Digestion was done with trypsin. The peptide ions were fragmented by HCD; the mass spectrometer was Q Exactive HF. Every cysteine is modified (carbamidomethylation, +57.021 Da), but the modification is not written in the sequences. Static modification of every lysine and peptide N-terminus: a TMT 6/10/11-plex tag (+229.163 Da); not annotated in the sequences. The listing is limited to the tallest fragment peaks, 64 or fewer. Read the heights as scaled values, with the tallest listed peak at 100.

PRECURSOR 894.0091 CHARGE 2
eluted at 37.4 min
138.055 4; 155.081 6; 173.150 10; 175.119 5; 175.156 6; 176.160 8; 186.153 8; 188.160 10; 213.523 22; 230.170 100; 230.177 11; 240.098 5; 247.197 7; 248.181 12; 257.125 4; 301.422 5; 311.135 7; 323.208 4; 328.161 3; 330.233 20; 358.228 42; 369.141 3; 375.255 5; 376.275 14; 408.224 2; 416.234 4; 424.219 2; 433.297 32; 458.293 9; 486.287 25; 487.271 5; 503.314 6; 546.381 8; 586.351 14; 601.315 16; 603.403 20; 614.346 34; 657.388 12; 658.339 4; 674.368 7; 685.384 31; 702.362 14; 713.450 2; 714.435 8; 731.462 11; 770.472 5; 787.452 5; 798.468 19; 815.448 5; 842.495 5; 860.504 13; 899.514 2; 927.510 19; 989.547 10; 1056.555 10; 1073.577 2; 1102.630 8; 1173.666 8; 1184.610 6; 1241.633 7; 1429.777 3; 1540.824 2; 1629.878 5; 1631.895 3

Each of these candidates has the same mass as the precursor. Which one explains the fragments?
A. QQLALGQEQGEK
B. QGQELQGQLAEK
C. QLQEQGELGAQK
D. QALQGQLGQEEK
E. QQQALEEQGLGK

Best fit: E
The counts of b and y ions that match are 4 for A, 3 for B, 3 for C, 3 for D and 19 for E.

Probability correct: 0.99
Interpreted peaks:
230.170,cleaved tag
358.228,b1
614.346,b3
433.297,y2
685.384,b4
486.287,b2
603.403,y4
330.233,a1
927.510,b6
798.468,b5
586.351,a3
376.275,y1
860.504,y6
657.388,a4
731.462,y5
989.547,y7
1056.555,b7
458.293,a2
546.381,y3
1173.666,y9
1102.630,y8
714.435,y5-NH3
1241.633,b9
1184.610,b8
770.472,a5
842.495,y6-H2O
257.125,internal QQ
328.161,internal QQA
1429.777,y11
899.514,a6